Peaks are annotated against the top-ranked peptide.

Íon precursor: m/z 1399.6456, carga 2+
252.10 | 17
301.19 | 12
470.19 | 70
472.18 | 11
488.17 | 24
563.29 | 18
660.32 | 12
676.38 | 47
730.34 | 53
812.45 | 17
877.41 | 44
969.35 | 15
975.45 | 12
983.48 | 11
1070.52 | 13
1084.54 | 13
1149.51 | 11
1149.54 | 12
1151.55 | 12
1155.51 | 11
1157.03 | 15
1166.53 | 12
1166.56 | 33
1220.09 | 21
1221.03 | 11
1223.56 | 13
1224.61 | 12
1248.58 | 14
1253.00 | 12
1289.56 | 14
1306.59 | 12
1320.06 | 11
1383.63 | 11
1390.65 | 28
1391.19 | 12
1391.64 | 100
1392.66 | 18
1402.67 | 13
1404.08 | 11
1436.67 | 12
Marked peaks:
- y4, 470.19
- y6, 730.34
- b7, 676.38
- y7, 877.41
- b12, 1166.56
- precursor-H2O²⁺, 1390.65
- b6, 563.29
- b13, 1223.56
- y22-NH3²⁺, 1166.53
- y10, 1149.54
- y3-H2O, 301.19
First choice: HTGPGILSM[+15.9949]ANAGPNTNGSQFFIC[+47.9847]TAK (40%); else something else (60%)

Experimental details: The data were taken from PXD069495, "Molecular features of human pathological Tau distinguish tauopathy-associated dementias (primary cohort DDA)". The sample material stems from Homo sapiens. Sample conditions: material: cerebral cortex; clinical group: chronic traumatic encephalopathy; extract: sarkosyl-insoluble fraction. The digesting enzyme was trypsin. Instrument of acquisition: timsTOF Pro.